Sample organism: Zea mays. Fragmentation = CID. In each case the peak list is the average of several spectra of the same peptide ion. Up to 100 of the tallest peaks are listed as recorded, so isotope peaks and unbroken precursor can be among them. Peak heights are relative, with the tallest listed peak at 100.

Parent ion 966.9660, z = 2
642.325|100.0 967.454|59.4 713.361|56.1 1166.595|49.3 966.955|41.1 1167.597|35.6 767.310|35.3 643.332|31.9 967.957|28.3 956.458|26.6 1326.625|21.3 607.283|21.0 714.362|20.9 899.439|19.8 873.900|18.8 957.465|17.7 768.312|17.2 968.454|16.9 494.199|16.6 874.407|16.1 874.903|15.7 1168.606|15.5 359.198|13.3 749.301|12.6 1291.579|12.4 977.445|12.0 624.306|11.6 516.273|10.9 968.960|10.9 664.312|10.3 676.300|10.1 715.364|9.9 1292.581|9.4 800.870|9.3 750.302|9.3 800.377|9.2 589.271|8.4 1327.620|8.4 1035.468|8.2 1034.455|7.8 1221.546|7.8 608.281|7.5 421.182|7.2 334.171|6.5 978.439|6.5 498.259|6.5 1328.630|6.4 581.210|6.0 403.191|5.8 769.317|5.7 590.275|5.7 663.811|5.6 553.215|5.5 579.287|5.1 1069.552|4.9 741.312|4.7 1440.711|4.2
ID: SVFC[+57.0215]LC[+57.0215]PLGWAPWSPR
Assignment confidence: 99%
Also possible: none
Mods: carbamidomethylation on C4 and carbamidomethylation on C6; Calculated mass: 1931.9175 Da; Matched intensity: 92%; Cleavages seen: 11 of 15; Residues whose order the peaks leave open: S1-V2, P12-W13, S14-R16
Fragment annotation:
359.198 y3
642.325 y5
713.361 y6
899.439 y7
956.458 y8
1069.552 y9
1166.595 y10
1326.625 y11
663.811 y11^2
800.377 y13^2
873.900 y14^2
334.171 b3
494.199 b4
607.283 b5
767.310 b6
977.445 b8
1034.455 b9
1291.579 b11
624.306 y5-18
589.271 b5-18
749.301 b6-18
579.287 a5
966.955 precursor^2
421.182 internal-FC[+57.0215]L
581.210 internal-FC[+57.0215]LC[+57.0215]
590.275 b5-18 13C
608.281 b5 13C
643.332 y5 13C
714.362 y6 13C
715.364 y6 13C2
750.302 b6-18 13C
768.312 b6 13C
769.317 b6 13C2
800.870 y13^2 13C
874.407 y14^2 13C
874.903 y14^2 13C2
957.465 y8 13C
967.454 precursor^2 13C
967.957 precursor^2 13C2
968.454 precursor^2 13C3
978.439 b8 13C
1035.468 b9 13C
1167.597 y10 13C
1168.606 y10 13C2
1292.581 b11 13C
1327.620 y11 13C
1328.630 y11 13C2